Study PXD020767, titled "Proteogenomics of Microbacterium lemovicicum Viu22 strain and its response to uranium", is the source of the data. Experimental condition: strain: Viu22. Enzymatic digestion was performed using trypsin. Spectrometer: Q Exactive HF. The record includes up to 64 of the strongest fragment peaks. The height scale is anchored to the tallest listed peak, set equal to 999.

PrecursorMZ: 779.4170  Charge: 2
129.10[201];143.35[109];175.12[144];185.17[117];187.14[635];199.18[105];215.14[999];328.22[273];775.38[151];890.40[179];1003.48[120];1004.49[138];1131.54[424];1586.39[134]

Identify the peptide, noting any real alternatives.
TLLVQLDNAEAQSR [0.99]

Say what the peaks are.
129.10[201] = ?;143.35[109] = ?;175.12[144] = y1;185.17[117] = ?;187.14[635] = a2;199.18[105] = ?;215.14[999] = b2;328.22[273] = b3;775.38[151] = y7;890.40[179] = y8;1003.48[120] = y9;1004.49[138] = y9 13C;1131.54[424] = y10;1586.39[134] = ?

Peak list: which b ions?
b2 and b3.

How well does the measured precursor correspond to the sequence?
Theoretical m/z = 779.4152, thus error = +2.3 ppm.

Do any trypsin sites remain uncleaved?
Count: 0.

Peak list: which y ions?
y1, y7, y8, y9 and y10.